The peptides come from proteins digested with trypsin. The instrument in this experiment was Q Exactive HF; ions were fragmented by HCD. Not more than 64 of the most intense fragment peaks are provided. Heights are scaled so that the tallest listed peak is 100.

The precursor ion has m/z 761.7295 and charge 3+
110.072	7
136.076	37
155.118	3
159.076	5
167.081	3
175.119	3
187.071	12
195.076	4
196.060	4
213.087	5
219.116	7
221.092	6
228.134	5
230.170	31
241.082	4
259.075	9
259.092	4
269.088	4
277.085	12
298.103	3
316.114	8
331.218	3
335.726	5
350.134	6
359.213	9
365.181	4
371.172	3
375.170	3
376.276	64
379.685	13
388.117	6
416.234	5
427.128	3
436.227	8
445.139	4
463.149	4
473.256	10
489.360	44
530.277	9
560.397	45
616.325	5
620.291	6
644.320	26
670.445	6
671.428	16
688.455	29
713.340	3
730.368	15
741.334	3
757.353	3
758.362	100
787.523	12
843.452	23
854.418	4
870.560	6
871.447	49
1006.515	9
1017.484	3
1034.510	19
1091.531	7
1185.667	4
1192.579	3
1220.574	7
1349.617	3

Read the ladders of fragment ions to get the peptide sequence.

For precursor m/z 761.7295 and charge 3+: neutral mass 2282.167 Da.

y ions, from the C-terminus, starting at water plus a proton (19.018):
y1 376.276: +357.258 = K(+229.16)
y2 489.360: +113.084 = L/I
y3 560.397: +71.037 = A
y4 688.455: +128.058 = Q
y5 787.523: +99.068 = V
MH+ exceeds the last y ion by 1495.65, corresponding to a stretch of undetermined residues

The b ladder begins at 1.007 (a proton) and is read from the N-terminus:
b1 359.213: +358.206 = E with the terminal +229.16
b2 416.234: +57.021 = G
b3 473.256: +57.022 = G
b4 530.277: +57.021 = G
b5 644.320: +114.043 = N
b6 758.362: +114.042 = N
b7 871.447: +113.085 = L/I
b8 1034.510: +163.063 = Y
b9 1091.531: +57.021 = G
b10 1220.574: +129.043 = E
b11 1349.617: +129.043 = E

From b 1349.617, y 787.523 and the neutral mass: 147.04 = M(+15.99)

[TMT6plex]-EGGGNNLYGEEM[Oxidation]VQALK[TMT6plex], calculated mass 2282.162 Da, is the peptide that was matched. These steps cannot tell L from I.

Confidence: very high, 99%
Ions assigned: Y immonium 136.076 | internal GE-CO 159.076 | internal GE 187.071 | internal YG 221.092 | internal NL 228.134 | whole tag 230.170 | internal EE-H2O 241.082 | internal EM[Oxidation]-H2O 259.075 | internal EE 259.092 | internal EM[Oxidation] 277.085 | internal GEE-H2O 298.103 | internal GEE 316.114 | a1 331.218 | internal YGE 350.134 | b1 359.213 | internal M[Oxidation]VQ 375.170 | y1 376.276 | b2 416.234 | internal GEEM[Oxidation] 463.149 | b3 473.256 | y2 489.360 | b4 530.277 | y3 560.397 | y9-H2O^2 616.325 | b5 644.320 | y4-H2O 670.445 | y4-NH3 671.428 | y4 688.455 | a6 730.368 | b6-NH3 741.334 | b6 758.362 | y5 787.523 | a7 843.452 | b7-NH3 854.418 | y6-CH4SO 870.560 | b7 871.447 | a8 1006.515 | b8-NH3 1017.484 | b8 1034.510 | b9 1091.531 | y9-CH4SO 1185.667 | a10 1192.579 | b10 1220.574 | b11 1349.617